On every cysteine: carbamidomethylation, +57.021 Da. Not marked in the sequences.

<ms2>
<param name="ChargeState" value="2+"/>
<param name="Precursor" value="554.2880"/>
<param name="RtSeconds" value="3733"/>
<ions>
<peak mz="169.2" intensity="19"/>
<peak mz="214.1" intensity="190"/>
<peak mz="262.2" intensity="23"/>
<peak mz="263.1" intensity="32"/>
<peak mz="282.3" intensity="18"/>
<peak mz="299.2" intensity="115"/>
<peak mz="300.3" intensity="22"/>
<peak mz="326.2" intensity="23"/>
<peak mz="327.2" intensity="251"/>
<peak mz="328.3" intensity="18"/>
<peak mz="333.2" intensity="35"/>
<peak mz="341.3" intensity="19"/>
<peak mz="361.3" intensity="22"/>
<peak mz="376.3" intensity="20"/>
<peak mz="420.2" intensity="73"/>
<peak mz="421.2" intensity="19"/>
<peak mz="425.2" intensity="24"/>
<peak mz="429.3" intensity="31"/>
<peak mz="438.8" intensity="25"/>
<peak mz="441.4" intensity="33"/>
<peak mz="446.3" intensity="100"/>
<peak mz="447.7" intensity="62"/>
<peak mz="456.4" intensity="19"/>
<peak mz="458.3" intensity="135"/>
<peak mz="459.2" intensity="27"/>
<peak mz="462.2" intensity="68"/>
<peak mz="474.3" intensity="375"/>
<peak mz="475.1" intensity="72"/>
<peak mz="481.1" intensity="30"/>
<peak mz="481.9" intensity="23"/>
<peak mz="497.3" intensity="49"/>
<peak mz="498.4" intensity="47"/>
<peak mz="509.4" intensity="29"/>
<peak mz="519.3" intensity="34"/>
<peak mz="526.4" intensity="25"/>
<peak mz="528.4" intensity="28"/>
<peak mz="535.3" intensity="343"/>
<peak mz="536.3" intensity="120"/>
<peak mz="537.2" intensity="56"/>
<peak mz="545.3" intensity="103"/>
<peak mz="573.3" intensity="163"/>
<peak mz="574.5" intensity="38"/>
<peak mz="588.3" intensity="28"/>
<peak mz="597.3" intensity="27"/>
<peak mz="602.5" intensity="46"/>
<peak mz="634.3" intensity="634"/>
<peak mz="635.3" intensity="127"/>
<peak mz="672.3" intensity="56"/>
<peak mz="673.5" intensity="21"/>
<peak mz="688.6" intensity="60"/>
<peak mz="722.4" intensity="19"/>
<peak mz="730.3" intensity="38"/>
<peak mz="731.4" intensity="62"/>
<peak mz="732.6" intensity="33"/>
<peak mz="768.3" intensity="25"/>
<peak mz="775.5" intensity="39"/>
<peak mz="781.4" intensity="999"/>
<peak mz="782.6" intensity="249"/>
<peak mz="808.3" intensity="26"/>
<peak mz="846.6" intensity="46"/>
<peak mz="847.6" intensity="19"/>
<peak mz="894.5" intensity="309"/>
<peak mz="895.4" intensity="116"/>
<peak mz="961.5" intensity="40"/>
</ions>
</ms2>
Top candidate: GGVLFVDSADK
Confidence in the match: 99%
PTMs: none
Elemental formula: C49H78N12O17
Error: +0.6 ppm
Backbone bonds with an ion: 9 of 10
Source protein: Carboxyl transferase domain protein (MXAN_3759, Q1D5Y2)
Residues: 328-338
Observed mass: 1106.561 Da
Stretches of unproven order: none
Peaks accounted for:
781.4	y7
634.3	y6
474.3	b5
535.3	y5
894.5	y8
327.2	b4
782.6	y7 13C
214.1	b3
573.3	b6
635.3	y6 13C
536.3	y5 13C
895.4	y8 13C
299.2	a4
545.3	precursor-H2O²⁺
446.3	a5
420.2	y4
475.1	b5 13C
447.7	y8²⁺
497.3	y9²⁺
961.5	b10
775.5	b8
574.5	b6 13C
333.2	y3
262.2	y2
421.2	y4 13C

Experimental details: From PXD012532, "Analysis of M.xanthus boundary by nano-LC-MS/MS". The sample was obtained from Myxococcus xanthus DK 1622. Experimental condition: strain: DK1622; material: colony cells from interaction zone; medium: CTT agar (1.5%); pairing: wild type with wild type (non-boundary); genotype: wild type. Enzyme: trypsin. Run on LTQ Orbitrap Velos, fragmented with CID. The fragment scans are low resolution (about ±0.5 m/z).